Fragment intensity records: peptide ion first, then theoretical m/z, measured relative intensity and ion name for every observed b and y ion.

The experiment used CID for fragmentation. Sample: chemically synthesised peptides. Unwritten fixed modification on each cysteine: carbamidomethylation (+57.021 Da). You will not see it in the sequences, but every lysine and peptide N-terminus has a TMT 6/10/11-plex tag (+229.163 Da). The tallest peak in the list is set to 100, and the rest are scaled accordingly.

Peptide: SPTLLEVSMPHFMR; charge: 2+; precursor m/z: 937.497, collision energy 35
306.1594	2	y2
317.2022	46	b1
414.2550	4	b2
453.2278	6	y3
502.7439	10	y8^2+
515.3027	23	b3
590.2867	4	y4
623.8072	2	y10^2+
628.3867	46	b4
687.3395	88	y5
711.3867	27	b11^2+
730.8730	2	y12^2+
741.4708	71	b5
779.3995	15	y13^2+
784.9208	10	b12^2+
818.3800	27	y6
850.4411	17	b13^2+
870.5134	83	b6
905.4120	100	y7
969.5818	38	b7
1004.4805	77	y8
1056.6139	35	b8
1133.5231	58	y9
1187.6543	23	b9
1246.6071	40	y10
1284.7070	4	b10
1359.6912	15	y11
1421.7660	6	b11
1460.7389	6	y12
1557.7916	83	y13
1568.8345	4	b12
1699.8749	10	b13

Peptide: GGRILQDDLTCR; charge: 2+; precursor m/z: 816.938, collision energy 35
335.1496	4	y2
344.2131	1	b2
436.1973	3	y3
485.2876	10	b7^2+
500.3142	6	b3
542.8011	11	b8^2+
549.2814	88	y4
599.3431	2	b9^2+
613.3983	2	b4
645.3351	2	y10^2+
649.8669	2	b10^2+
664.3083	92	y5
673.8459	1	y11^2+
726.4824	4	b5
729.8823	11	b11^2+
779.3352	8	y6
854.5410	6	b6
907.3938	2	y7
969.5679	100	b7
1020.4778	5	y8
1084.5948	96	b8
1133.5619	10	y9
1197.6790	1	b9
1298.7266	2	b10
1458.7572	4	b11

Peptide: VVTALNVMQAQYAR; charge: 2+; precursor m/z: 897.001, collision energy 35
329.2386	50	b1
409.2194	6	y3
428.3070	47	b2
529.3547	41	b3
537.2780	8	y4
600.3918	53	b4
608.3151	18	y5
683.3508	2	y12^2+
713.4759	46	b5
732.8850	1	y13^2+
736.3737	19	y6
827.5188	47	b6
867.4141	50	y7
926.5872	43	b7
966.4825	30	y8
1057.6277	24	b8
1080.5255	75	y9
1185.6863	18	b9
1193.6095	60	y10
1256.7234	15	b10
1264.6466	52	y11
1365.6943	96	y12
1384.7820	11	b11
1464.7628	100	y13
1547.8453	5	b12
1618.8824	12	b13

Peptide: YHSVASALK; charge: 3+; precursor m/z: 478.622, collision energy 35
245.1835	22	y2^2+
309.1659	7	b3^2+
324.2181	2	y4^2+
358.7001	44	b4^2+
359.7367	7	y5^2+
376.2757	91	y1
394.2186	100	b5^2+
409.2709	4	y6^2+
437.7346	38	b6^2+
452.7869	4	y7^2+
489.3598	87	y2
521.3163	9	y8^2+
529.7952	38	b8^2+
530.2924	33	b2
560.3969	22	y3
617.3245	4	b3
647.4290	36	y4
716.3929	9	b4
718.4661	29	y5
787.4300	4	b5

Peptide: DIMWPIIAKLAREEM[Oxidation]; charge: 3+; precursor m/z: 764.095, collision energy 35
345.1971	26	b1
458.2812	22	b2
561.3129	7	y7^2+
580.2396	7	y4
589.3217	48	b3
596.8315	11	y8^2+
651.2767	19	y5
653.3735	11	y9^2+
709.9156	100	y10^2+
775.4010	56	b4
820.5042	44	b10^2+
851.4816	19	y12^2+
856.0227	44	b11^2+
872.4538	4	b5
917.0018	11	y13^2+
934.0732	11	b12^2+
973.5439	30	y14^2+
985.5378	26	b6
998.5945	19	b13^2+
1063.1158	33	b14^2+
1098.6219	7	b7
1121.6187	4	y7
1169.6591	4	b8
1192.6558	7	y8
1305.7397	7	y9

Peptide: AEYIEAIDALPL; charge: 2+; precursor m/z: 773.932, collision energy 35
229.1547	21	y2
342.2387	3	y3
430.2499	1	b2
528.3028	3	y5
641.3868	1	y6
706.3973	4	b4
835.4399	5	b5
906.4770	12	b6
1019.5611	7	b7
1134.5880	3	b8
1205.6251	8	b9
1318.7092	100	b10

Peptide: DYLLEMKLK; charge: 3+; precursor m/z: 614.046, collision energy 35
188.6415	1	y1^2+
345.1971	23	b1
376.2757	20	y1
423.8125	9	y3^2+
489.3598	100	y2
508.2605	15	b2
553.8540	16	y5^2+
621.3445	15	b3
666.9381	11	y7^2+
676.3884	34	b7^2+
732.9305	22	b8^2+
734.4286	21	b4
748.4697	55	y8^2+
846.6177	5	y3
863.4712	27	b5
977.6582	4	y4
994.5117	5	b6
1106.7008	3	y5
1219.7848	1	y6

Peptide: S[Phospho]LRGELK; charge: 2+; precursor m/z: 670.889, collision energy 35
376.2757	54	y1
397.1686	47	b1
416.2661	11	y5^2+
472.8082	74	y6^2+
483.2546	2	b6^2+
489.3598	100	y2
510.2526	4	b2
618.4024	12	y3
675.4238	27	y4
723.3752	6	b4
831.5250	20	y5
852.4178	49	b5
944.6090	91	y6
965.5019	27	b6

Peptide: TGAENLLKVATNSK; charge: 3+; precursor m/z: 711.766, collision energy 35
331.2179	5	b1
376.2757	8	y1
388.2393	4	b2
459.2765	6	b3
463.3078	10	y2
577.3507	17	y3
588.3190	13	b4
603.3845	15	y7^2+
643.3976	100	b8^2+
659.9266	23	y8^2+
678.3984	43	y4
692.9318	71	b9^2+
702.3620	13	b5
716.4686	2	y9^2+
728.4504	36	b10^2+
749.4355	45	y5
773.4901	22	y10^2+
778.9742	14	b11^2+
815.4460	15	b6
835.9957	20	b12^2+
838.0114	10	y11^2+
848.5039	28	y6
873.5299	4	y12^2+
879.5117	11	b13^2+
902.0406	37	y13^2+
928.5301	12	b7
1205.7618	4	y7
1285.7880	2	b8
1318.8458	2	y8
1384.8564	2	b9

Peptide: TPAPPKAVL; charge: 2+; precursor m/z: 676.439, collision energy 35
330.2363	3	y4^2+
331.2179	37	b1
427.2891	19	y6^2+
428.2707	2	b2
499.3078	18	b3
511.3340	4	y8^2+
525.8392	9	b6^2+
561.3578	24	b7^2+
610.8920	40	b8^2+
659.4653	2	y4
756.5181	5	y5
853.5709	48	y6
924.6080	4	y7
1021.6607	100	y8